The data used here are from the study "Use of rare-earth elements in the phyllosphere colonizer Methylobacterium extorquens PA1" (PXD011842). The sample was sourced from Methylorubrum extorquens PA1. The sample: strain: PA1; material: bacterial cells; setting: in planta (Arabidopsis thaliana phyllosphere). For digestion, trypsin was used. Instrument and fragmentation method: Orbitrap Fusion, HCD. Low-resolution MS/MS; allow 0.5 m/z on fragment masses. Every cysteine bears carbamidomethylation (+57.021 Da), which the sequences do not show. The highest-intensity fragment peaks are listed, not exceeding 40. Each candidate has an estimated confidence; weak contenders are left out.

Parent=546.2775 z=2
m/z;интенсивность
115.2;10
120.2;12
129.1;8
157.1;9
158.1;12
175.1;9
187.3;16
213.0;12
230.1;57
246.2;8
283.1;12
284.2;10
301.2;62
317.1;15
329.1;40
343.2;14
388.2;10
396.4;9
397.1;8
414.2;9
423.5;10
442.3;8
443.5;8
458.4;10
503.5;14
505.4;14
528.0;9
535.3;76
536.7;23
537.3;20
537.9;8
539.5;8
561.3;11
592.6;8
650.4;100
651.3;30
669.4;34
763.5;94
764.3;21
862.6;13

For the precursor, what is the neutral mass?
Subtract 1.00728 from the m/z and multiply the result by 2: 1090.540 Da.

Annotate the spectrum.
175.1 is y1 +R; 246.2 is y2 +A; 317.1 is y3 +A; 388.2 is y4 +A; 535.3 is y5 +F; 650.4 is y6 +D; 763.5 is y7 +L; 862.6 is y8 +V; 115.2 is b2 +GG; 230.1 is b3 +D; 329.1 is b4 +V; 442.3 is b5 +L; 157.1 is y1-H2O; 158.1 is y1-NH3; 301.2 is a4; 537.3 is precursor-H2O++; 120.2 is imm F; 651.3 is y6 iso1; 764.3 is y7 iso1

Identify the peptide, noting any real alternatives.
GGDVLDFAAAR
ID confidence: 0.99

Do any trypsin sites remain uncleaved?
No, none.

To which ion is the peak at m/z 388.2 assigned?
Identity of m/z 388.2: y4 - the last 4 residues (AAAR), charge 1+.

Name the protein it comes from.
Putative aliphatic sulfonates-binding protein (TK0001_2368, A0A2N9AP82), residues 461 to 471 (other genes whose proteins hold it: 1).

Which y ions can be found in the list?
y1, y2, y3, y4, y5, y6, y7 and y8.